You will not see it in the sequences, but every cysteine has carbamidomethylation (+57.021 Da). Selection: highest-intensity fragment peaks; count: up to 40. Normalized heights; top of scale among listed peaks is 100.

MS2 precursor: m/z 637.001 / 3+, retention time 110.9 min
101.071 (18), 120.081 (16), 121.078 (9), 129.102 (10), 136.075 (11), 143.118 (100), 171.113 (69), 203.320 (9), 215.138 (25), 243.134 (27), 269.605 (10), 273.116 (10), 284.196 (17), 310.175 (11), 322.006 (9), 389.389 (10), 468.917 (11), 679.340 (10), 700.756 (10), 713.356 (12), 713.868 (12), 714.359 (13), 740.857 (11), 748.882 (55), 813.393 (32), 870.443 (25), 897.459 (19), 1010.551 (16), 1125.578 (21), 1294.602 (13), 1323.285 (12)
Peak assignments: 129.102 = y1-H2O+, 136.075 = immonium Y, 143.118 = a2+, 171.113 = b2+, 215.138 = internal-LE-CO, 243.134 = internal-LE, 284.196 = b3+, 310.175 = y2+, 713.356 = y12++, 748.882 = y13++, 813.393 = y14++, 897.459 = y7+, 1010.551 = y8+, 1125.578 = y9+
Leading candidate: AVLEANSVDINGRPYYK
Probability: 99%
Other candidates: nothing close
Mods: none
Chemical formula: C85H133N23O27
Calculated monoisotopic mass: 1907.9741 Da
Explained intensity: 67%
Bond coverage: 8 of 16
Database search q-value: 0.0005
Source protein: 23 kDa subunit of oxygen evolving system of photosystem II (LOC112284805, A9SG93)
Observed mass: 1907.981 Da
Order not fixed by the main ion series: A1-V2, N6-V8, N11-Y15, Y16-K17

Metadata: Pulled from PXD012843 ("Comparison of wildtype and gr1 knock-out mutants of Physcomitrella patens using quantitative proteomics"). This one is from Physcomitrium patens. Sample details: material: protonema; treatment: low light; mixed genotypes: wild type background (plastid roGFP2 sensor line) and gr1 knockout. Proteolysis was carried out with trypsin. Peptides were fragmented with HCD and the spectra were recorded on Q Exactive.